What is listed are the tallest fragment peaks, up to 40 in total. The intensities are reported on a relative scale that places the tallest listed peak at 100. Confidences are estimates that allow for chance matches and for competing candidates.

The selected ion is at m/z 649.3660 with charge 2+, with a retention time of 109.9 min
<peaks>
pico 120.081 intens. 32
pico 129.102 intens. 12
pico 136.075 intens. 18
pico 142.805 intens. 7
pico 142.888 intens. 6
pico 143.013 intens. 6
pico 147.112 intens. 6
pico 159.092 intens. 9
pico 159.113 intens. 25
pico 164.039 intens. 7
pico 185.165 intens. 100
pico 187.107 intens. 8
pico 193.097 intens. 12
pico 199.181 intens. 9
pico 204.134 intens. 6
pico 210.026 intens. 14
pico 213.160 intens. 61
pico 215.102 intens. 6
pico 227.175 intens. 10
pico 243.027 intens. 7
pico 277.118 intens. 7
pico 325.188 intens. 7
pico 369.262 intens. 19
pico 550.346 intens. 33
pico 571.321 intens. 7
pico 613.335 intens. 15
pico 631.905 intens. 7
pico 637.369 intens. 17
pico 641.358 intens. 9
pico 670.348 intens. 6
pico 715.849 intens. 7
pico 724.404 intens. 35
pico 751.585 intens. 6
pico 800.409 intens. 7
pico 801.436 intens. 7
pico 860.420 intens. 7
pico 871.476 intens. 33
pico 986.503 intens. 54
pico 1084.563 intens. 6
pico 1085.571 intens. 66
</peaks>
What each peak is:
120.081,imm F
185.165,a2
187.107,int. VD-CO
213.160,b2
215.102,int. VD
325.188,int. PNI
550.346,y5
637.369,y6
724.404,y7
871.476,y8
986.503,y9
1085.571,y10
What it could be:
- VIVDFSSPNIAK[+8.0142], 99%
Mods: a heavy SILAC label on K12 | Calculated mass: 1296.7169 Da | Mass error: +0.4 ppm | Cleavages seen: 6 of 11 | Taxon: Homo sapiens | Neutral mass: 1296.717 Da

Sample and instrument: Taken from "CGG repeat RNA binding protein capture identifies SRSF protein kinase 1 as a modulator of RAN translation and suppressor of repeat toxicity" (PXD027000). The sample was taken from Homo sapiens. The study captures proteins bound to CGG repeat RNA inside cells to find regulators of repeat-associated non-AUG (RAN) translation in FXTAS. HEK293T cells were SILAC-labelled, with light cells expressing a PP7-tagged AUG-nLuc control RNA, medium cells a CGG100 repeat RNA and heavy cells a GGGGCC70 repeat RNA. Tagged RNAs were pulled down via FLAG-tagged PP7 coat protein under basal conditions or after thapsigargin-induced stress, in two independent experiments. Recorded for this sample: strain: HEK293T; material: cells; extract: FLAG pull-down of PP7-tagged RNA. The digesting enzyme was trypsin. Instrument and fragmentation method: Orbitrap Fusion, HCD.